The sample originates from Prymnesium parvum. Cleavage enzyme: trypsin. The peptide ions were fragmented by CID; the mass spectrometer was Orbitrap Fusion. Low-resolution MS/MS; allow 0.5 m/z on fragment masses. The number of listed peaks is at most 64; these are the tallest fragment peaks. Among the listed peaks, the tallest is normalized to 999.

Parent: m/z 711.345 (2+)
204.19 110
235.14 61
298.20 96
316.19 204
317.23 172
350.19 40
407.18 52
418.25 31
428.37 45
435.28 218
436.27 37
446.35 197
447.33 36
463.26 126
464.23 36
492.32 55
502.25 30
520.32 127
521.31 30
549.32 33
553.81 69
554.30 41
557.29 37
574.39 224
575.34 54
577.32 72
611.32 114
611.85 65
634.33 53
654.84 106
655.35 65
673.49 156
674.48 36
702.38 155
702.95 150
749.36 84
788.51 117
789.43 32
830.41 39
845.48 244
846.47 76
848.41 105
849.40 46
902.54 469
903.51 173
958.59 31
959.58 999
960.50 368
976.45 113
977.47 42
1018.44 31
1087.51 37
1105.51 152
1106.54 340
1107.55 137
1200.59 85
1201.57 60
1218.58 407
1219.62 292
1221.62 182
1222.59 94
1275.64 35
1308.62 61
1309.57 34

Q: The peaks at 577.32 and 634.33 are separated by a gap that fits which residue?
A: A difference of 57.01 is observed; it matches glycine (G), residue mass 57.02.

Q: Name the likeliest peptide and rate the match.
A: ISDFGGGDVQEIGK, confident, 99%

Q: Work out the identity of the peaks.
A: 959.58 = y10, 902.54 = y9, 1218.58 = b12, 960.50 = y10 isotope, 1106.54 = y11, 1219.62 = b12 isotope, 845.48 = y8, 574.39 = y5, 435.28 = a4, 316.19 = b3, 446.35 = y4, 1221.62 = y12, 903.51 = y9 isotope, 317.23 = y3, 673.49 = y6, 702.38 = precursor-H2O++, 1105.51 = b11, 1107.55 = y11 isotope, 520.32 = b5, 463.26 = b4, 788.51 = y7, 611.32 = y12++, 976.45 = b10, 204.19 = y2, 654.84 = y13++, 848.41 = b9, 298.20 = b3-H2O, 1222.59 = y12 isotope, 1200.59 = b12-H2O, 749.36 = b8, 846.47 = y8 isotope, 577.32 = b6, 553.81 = y11++, 1308.62 = y13, 492.32 = a5, 575.34 = y5 isotope, 634.33 = b7, 849.40 = b9 isotope, 428.37 = y4-H2O, 977.47 = b10 isotope, 830.41 = b9-H2O, 557.29 = y5-NH3, 1087.51 = b11-H2O, 674.48 = y6 isotope, 464.23 = b4 isotope, 447.33 = y4 isotope, 1275.64 = b13, 1309.57 = y13 isotope, 549.32 = a6, 789.43 = y7 isotope, 958.59 = b10-H2O, 502.25 = b5-H2O, 521.31 = b5 isotope

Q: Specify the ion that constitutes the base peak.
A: m/z 959.58 is labelled y10, which refers to the last 10 residues (GGGDVQEIGK), charge 1+.

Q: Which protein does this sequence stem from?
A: ATP synthase subunit alpha (AB1Y20_004605, A0AB34IZR1), residues 87 to 100.

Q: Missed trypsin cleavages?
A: Zero missed sites.